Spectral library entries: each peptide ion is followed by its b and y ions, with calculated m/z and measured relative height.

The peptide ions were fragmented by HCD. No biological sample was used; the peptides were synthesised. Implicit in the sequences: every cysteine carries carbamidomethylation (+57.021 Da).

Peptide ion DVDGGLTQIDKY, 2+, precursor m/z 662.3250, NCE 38
215.103 / 100 b2+
310.176 / 77 y2+
425.203 / 65 y3+
1109.547 / 46 y10+
767.393 / 43 y6+
538.287 / 41 y4+
994.520 / 32 y9+
330.130 / 19 b3+
666.346 / 19 y5+
937.499 / 15 y8+
182.081 / 14 y1+
880.477 / 9 y7+
557.257 / 6 b6+
658.304 / 5 b7+
387.151 / 3 b4+

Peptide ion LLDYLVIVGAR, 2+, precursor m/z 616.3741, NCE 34
1005.573 / 100 y9+
614.398 / 66 y6+
727.482 / 46 y7+
515.330 / 41 y5+
890.546 / 36 y8+
342.202 / 31 b3+
227.175 / 21 b2+
402.246 / 16 y4+
303.178 / 13 y3+
1118.657 / 12 y10+
505.266 / 10 b4+
175.119 / 7 y1+
246.156 / 3 y2+
618.350 / 3 b5+
717.418 / 3 b6+

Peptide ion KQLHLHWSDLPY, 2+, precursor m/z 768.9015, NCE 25
279.134 / 100 y2+
1258.669 / 39 b10+
629.838 / 35 b10++
678.365 / 21 b11++
573.296 / 17 b9++
1145.585 / 10 b9+
392.218 / 7 y3+
620.388 / 7 b5+
757.447 / 7 b6+
917.415 / 5 y7+
943.526 / 5 b7+
507.304 / 4 b4+
182.081 / 3 y1+
370.245 / 2 b3+
780.356 / 2 y6+
1167.558 / 2 y9+
1280.642 / 2 y10+
257.161 / 1 b2+
515.783 / 1 b8++
704.854 / 1 y11++

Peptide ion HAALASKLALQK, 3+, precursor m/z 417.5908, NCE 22
572.377 / 100 y5+
459.293 / 91 y4+
557.353 / 71 y11++
147.113 / 65 y1+
464.262 / 61 b5+
551.294 / 56 b6+
209.103 / 50 b2+
396.740 / 45 b8++
521.835 / 42 y10++
488.801 / 41 b10++
393.224 / 36 b4+
432.259 / 35 b9++
388.255 / 34 y3+
552.830 / 33 b11++
394.255 / 26 y7++
286.692 / 24 y5++
350.739 / 23 y6++
280.140 / 18 b3+
679.389 / 18 b7+
340.198 / 17 b7++
275.171 / 14 y2+
429.774 / 10 y8++
486.316 / 9 y9++
700.472 / 8 y6+
787.504 / 7 y7+
232.634 / 3 b5++
858.541 / 3 y8+
276.150 / 2 b6++
863.510 / 2 b9+

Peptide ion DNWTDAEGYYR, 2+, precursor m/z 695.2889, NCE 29
974.421 / 100 y8+
873.374 / 87 y7+
758.347 / 50 y6+
558.267 / 44 y4+
230.077 / 35 b2+
687.310 / 33 y5+
1160.501 / 27 y9+
338.182 / 14 y2+
175.119 / 12 y1+
416.156 / 10 b3+
580.754 / 6 y9++
501.246 / 5 y3+
517.204 / 3 b4+

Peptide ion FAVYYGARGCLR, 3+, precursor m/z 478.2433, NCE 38
607.809 / 100 y10++
558.274 / 76 y9++
643.327 / 69 y11++
219.113 / 41 b2+
476.743 / 36 y8++
175.119 / 33 y1+
505.255 / 21 y4+
395.211 / 14 y7++
288.203 / 3 y2+
318.181 / 3 b3+
448.234 / 3 y3+
366.700 / 2 y6++
789.415 / 2 y7+
952.478 / 2 y8+
331.182 / 1 y5++

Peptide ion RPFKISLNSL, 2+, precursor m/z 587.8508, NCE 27
522.303 / 100 b9++
842.525 / 100 b7+
132.102 / 56 y1+
219.134 / 56 y2+
642.409 / 56 b5+
956.568 / 56 b8+
478.787 / 44 b8++
333.177 / 33 y3+
729.441 / 33 b6+
254.161 / 22 b2+
421.766 / 22 b7++
529.325 / 22 b4+

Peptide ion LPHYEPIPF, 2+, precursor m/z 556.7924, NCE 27
263.139 / 100 y2+
850.446 / 50 b7+
640.309 / 22 b5+
737.362 / 7 b6+
369.184 / 3 b6++
511.266 / 3 b4+
348.203 / 2 b3+
166.086 / 1 y1+